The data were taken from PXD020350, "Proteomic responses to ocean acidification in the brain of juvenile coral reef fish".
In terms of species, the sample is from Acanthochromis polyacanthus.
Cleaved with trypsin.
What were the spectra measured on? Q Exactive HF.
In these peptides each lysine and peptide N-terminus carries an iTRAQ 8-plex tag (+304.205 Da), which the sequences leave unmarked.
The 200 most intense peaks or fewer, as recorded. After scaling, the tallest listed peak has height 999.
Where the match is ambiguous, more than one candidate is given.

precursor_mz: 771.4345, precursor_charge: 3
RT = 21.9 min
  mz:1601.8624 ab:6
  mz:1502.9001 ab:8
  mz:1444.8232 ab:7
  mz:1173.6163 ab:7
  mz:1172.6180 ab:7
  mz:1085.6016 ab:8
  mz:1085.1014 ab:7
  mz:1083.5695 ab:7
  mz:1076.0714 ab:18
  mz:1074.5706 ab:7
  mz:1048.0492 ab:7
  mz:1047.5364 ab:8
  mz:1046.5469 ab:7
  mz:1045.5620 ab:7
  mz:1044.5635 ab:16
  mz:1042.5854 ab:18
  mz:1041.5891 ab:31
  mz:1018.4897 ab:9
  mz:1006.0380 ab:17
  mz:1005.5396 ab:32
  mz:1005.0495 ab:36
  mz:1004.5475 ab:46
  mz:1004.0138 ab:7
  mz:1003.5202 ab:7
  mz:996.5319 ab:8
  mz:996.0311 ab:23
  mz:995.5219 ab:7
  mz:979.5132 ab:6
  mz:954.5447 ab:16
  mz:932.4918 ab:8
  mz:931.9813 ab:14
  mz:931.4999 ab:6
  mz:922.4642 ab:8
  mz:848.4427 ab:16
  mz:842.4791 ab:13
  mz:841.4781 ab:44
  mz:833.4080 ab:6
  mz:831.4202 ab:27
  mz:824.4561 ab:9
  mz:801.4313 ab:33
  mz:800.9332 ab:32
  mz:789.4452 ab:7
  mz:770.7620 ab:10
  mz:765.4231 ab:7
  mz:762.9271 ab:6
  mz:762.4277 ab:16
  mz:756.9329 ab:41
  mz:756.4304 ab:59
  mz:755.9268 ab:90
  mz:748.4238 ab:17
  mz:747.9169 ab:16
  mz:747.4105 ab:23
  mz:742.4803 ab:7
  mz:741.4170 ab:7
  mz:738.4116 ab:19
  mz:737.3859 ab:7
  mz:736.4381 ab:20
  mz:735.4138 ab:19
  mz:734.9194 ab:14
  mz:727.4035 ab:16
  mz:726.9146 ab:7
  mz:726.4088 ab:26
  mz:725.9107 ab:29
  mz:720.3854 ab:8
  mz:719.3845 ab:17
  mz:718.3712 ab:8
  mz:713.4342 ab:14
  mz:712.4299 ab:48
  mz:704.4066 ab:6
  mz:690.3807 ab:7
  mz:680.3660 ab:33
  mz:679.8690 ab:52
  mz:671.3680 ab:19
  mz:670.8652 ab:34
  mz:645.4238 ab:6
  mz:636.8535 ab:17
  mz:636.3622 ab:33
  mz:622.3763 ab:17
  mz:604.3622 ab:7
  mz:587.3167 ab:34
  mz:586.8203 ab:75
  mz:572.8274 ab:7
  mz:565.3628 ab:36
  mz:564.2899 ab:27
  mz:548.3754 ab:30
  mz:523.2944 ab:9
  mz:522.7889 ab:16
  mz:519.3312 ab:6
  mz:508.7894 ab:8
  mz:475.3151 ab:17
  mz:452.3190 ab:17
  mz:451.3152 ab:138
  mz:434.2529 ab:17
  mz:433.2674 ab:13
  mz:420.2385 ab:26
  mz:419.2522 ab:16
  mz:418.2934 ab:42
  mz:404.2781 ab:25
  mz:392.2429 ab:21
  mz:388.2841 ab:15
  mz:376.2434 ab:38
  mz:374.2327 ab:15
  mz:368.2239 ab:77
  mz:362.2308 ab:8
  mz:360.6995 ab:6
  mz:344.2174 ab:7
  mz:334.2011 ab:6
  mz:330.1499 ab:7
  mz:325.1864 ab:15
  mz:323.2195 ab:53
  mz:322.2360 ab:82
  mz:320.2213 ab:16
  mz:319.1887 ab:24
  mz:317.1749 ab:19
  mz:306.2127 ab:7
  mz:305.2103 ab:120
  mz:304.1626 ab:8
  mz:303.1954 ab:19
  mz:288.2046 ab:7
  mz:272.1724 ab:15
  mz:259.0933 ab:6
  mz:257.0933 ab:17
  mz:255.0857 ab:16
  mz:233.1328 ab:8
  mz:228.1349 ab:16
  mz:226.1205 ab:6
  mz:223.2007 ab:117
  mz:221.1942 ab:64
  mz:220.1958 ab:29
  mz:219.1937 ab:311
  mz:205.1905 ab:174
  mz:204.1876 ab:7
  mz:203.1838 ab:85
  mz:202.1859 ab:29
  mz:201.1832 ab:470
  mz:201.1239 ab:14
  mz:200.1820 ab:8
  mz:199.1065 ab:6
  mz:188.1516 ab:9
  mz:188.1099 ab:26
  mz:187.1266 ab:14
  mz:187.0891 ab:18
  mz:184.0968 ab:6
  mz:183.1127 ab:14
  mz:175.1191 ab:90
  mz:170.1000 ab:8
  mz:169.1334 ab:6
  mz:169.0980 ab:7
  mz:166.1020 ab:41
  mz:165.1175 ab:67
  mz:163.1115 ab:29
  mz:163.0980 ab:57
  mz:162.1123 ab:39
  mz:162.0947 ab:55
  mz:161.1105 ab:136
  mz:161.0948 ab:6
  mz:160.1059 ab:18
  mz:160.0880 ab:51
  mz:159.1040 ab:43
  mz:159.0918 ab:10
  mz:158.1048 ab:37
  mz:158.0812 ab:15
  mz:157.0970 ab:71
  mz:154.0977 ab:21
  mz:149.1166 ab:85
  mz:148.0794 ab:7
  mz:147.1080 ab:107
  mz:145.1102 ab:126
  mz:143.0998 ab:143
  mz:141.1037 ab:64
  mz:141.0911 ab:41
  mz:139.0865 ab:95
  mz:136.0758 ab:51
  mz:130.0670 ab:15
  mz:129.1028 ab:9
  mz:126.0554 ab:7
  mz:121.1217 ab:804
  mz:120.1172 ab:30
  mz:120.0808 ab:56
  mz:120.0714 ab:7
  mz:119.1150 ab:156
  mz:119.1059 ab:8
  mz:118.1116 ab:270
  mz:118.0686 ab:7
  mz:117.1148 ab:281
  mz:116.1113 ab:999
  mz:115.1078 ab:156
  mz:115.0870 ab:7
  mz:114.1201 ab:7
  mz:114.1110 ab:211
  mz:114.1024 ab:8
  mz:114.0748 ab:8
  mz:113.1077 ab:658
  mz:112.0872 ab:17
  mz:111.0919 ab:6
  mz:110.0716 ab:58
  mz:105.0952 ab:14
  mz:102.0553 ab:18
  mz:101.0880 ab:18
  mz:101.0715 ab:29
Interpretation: SGDRQPVQVSIEFNK
Confidence in the match: 90%
Close rivals: nothing close
Chemical formula: C87[13C]14H166N28[15N]2O31
Error: +3.1 ppm
Bond coverage: 12 of 14
Protein match: Cannabinoid receptor interacting protein 1a (A0A3Q1GV93)
Protein positions: 97-111
Protein's organism: Acanthochromis polyacanthus
Fragment annotation: 101.0715 -> imm Q | 102.0553 -> imm E | 112.0872 -> imm R-NH3 | 113.1077 -> reporter ion | 114.1024 -> reporter ion | 114.1110 -> reporter ion | 114.1201 -> reporter ion | 115.1078 -> reporter ion | 116.1113 -> reporter ion | 117.1148 -> reporter ion | 118.1116 -> reporter ion | 119.1059 -> reporter ion | 119.1150 -> reporter ion | 120.1172 -> reporter ion | 121.1217 -> reporter ion | 305.2103 -> tag ion | 306.2127 -> tag ion isotope | 360.6995 -> b4^2+ | 392.2429 -> b1 | 451.3152 -> y1 | 452.3190 -> y1 isotope | 522.7889 -> b7^2+ | 523.2944 -> b7^2+ isotope | 564.2899 -> b3 | 565.3628 -> y2 | 586.8203 -> b8^2+ | 587.3167 -> b8^2+ isotope | 636.3622 -> b9^2+ | 670.8652 -> b10-H2O^2+ | 671.3680 -> b10-H2O^2+ isotope | 679.8690 -> b10^2+ | 680.3660 -> b10^2+ isotope | 712.4299 -> y3 | 713.4342 -> y3 isotope | 765.4231 -> p-H2O^3+ | 800.9332 -> b12^2+ | 801.4313 -> b12^2+ isotope | 824.4561 -> y4-NH3 | 831.4202 -> b5-NH3 | 841.4781 -> y4 | 842.4791 -> y4 isotope | 848.4427 -> b5 | 922.4642 -> b14-H2O^2+ | 931.4999 -> b14^2+ | 954.5447 -> y5 | 1041.5891 -> y6 | 1042.5854 -> y6 isotope | 1044.5635 -> b7 | 1045.5620 -> b7 isotope | 1172.6180 -> b8 | 1173.6163 -> b8 isotope